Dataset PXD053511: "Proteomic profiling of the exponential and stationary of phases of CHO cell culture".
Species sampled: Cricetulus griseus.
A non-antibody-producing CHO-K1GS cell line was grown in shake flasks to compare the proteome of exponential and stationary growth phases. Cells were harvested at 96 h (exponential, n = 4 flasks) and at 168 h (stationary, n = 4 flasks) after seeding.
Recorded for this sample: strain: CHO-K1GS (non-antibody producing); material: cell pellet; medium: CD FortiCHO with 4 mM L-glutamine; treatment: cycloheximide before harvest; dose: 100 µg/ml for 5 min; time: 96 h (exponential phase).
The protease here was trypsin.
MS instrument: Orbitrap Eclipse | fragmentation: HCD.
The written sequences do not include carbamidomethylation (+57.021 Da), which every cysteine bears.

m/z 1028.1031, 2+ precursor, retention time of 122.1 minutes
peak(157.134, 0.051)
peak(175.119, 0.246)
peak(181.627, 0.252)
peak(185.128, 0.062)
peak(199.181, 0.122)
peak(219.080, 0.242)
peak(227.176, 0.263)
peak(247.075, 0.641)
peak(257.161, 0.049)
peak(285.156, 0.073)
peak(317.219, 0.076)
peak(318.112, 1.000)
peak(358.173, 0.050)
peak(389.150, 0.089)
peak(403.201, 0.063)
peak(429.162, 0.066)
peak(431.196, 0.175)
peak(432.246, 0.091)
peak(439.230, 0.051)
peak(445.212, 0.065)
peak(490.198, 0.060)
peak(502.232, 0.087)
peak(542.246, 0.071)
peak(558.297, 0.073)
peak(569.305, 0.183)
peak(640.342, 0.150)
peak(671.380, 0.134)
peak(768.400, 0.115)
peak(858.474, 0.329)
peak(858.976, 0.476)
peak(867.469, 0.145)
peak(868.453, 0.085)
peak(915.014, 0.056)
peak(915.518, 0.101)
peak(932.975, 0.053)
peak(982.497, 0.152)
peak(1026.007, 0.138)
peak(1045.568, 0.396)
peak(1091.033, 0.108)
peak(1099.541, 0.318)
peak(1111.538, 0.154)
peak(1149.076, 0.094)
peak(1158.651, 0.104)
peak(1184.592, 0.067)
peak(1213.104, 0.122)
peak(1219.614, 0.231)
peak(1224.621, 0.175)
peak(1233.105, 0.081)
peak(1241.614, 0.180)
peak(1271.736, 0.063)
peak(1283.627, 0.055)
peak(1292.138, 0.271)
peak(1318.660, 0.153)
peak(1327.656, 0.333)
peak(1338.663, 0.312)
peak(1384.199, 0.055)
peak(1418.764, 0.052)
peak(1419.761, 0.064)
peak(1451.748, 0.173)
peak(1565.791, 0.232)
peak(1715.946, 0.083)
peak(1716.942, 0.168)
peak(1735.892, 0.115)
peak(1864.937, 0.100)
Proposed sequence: IIIPSLM[+15.9949]LLPLTWLSSNK - 0.90
PTMs: oxidation on M7 | Chemical formula: C97H163N21O25S
Matched peaks:
- a2, 199.181
- b2, 227.176
- y15++, 858.474
- y15++ M+1, 858.976
- y16++, 915.014
- y16++ M+1, 915.518
- y9, 1045.568
- y10, 1158.651
- y11, 1271.736
- y12, 1418.764
- y12 M+1, 1419.761
- y15, 1715.946
- y15 M+1, 1716.942